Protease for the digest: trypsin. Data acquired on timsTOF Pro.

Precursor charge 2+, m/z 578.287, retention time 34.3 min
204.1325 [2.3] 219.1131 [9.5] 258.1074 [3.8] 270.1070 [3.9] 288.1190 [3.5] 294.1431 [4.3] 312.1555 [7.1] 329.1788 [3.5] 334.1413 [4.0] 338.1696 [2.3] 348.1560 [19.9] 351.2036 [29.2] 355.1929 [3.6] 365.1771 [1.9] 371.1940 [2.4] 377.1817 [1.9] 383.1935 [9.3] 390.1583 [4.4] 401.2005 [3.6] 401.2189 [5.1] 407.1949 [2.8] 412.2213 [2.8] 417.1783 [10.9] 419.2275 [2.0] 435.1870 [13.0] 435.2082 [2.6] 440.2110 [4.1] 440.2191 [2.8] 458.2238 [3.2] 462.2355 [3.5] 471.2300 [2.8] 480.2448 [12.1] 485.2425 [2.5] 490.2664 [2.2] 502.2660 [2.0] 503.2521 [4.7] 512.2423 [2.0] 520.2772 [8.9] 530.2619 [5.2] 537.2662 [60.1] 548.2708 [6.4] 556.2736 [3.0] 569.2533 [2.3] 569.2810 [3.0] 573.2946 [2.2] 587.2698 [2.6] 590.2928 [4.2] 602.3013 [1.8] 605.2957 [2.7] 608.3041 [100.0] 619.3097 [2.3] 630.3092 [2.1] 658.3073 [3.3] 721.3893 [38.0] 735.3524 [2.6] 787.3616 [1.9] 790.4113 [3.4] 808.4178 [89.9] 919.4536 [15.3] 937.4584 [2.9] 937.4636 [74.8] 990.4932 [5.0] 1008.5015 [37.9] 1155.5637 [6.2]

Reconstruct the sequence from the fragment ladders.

Neutral precursor mass: 1154.559 Da, from m/z 578.287 at charge 2+.

y ions: C-terminus first, starting mass water plus a proton (19.018):
y2 204.1325: +185.1147 = a gap consistent with G + K
y3 351.2036: +147.0711 = F
y4 480.2448: +129.0412 = E
y5 537.2662: +57.0214 = G
y6 608.3041: +71.0379 = A
y7 721.3893: +113.0852 = L/I
y8 808.4178: +87.0285 = S
y9 937.4636: +129.0458 = E
y10 1008.5015: +71.0379 = A
Intact peptide (MH+) less the final y ion: 147.07 = F

b series, reading in from the N-terminus, initial value a proton (1.007):
b2 219.1131: +218.1058 = a gap consistent with A + F
b3 348.1560: +129.0429 = E
b4 435.1870: +87.0310 = S
b5 548.2708: +113.0838 = L/I
b6 619.3097: +71.0389 = A

From these steps alone: FAESLAGEF<185.1147>. Each L may be isoleucine.

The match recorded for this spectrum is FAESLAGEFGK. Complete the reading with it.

GK weighs 185.116, for the gap of 185.1147.
The whole peptide comes to 1154.561 Da, against 1154.559 measured.

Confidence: 99%
Fragment assignments: 204.1325 (y2) | 219.1131 (b2) | 258.1074 (int AGE) | 270.1070 (int AES-H2O) | 288.1190 (int AES) | 334.1413 (int GEF) | 348.1560 (b3) | 351.2036 (y3) | 371.1940 (int LAGE) | 401.2005 (int AESL) | 407.1949 (a4) | 417.1783 (b4-H2O) | 435.1870 (b4) | 462.2355 (y4-H2O) | 480.2448 (y4) | 520.2772 (a5) | 530.2619 (b5-H2O) | 537.2662 (y5) | 548.2708 (b5) | 569.2810 (precursor-H2O^2) | 590.2928 (y6-H2O) | 608.3041 (y6) | 619.3097 (b6) | 721.3893 (y7) | 787.3616 (b8-H2O) | 790.4113 (y8-H2O) | 808.4178 (y8) | 919.4536 (y9-H2O) | 937.4636 (y9) | 990.4932 (y10-H2O) | 1008.5015 (y10) | 1155.5637 (precursor)